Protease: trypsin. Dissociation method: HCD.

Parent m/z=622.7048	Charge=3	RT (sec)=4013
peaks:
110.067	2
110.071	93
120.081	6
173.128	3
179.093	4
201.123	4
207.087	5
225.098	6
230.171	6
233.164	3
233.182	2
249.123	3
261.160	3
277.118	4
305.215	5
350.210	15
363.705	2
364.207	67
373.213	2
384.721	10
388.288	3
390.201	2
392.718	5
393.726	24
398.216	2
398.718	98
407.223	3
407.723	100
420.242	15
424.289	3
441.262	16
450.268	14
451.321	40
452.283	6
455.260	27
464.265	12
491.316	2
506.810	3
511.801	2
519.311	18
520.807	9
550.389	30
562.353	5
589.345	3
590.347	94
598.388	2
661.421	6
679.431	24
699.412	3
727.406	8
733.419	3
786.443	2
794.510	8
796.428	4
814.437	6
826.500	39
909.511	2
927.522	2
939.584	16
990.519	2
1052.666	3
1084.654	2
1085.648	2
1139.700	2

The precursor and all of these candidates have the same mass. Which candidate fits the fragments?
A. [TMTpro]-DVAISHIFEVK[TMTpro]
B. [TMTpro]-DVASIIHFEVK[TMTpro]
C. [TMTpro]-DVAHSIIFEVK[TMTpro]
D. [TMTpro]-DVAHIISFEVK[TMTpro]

Answer: C

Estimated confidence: very high, 99%
Ion assignments: y1 at 451.321, y2 at 550.389, y3 at 679.431, y4 at 826.500, y5 at 939.584, y6 at 1052.666, y7 at 1139.700, b1 at 420.242, b2 at 519.311, b3 at 590.347, b4 at 727.406, b4 2+ at 364.207, b5 at 814.437, b5 2+ at 407.723, b6 at 927.522, b6 2+ at 464.265, b7 2+ at 520.807, y3-H2O at 661.421, b5-H2O at 796.428, b5-H2O 2+ at 398.718, b6-H2O at 909.511, b6-H2O 2+ at 455.260, b7-H2O 2+ at 511.801, a2 at 491.316, a3 at 562.353, a4 at 699.412, a5 at 786.443, internal-SI-CO at 173.128, internal-SI at 201.123, internal-HS-H2O at 207.087, internal-HS at 225.098, internal-IF-CO at 233.164, internal-FE-CO at 249.123, internal-IF at 261.160, internal-FE at 277.118, internal-IFE at 390.201, H immonium at 110.071, F immonium at 120.081, whole tag at 305.215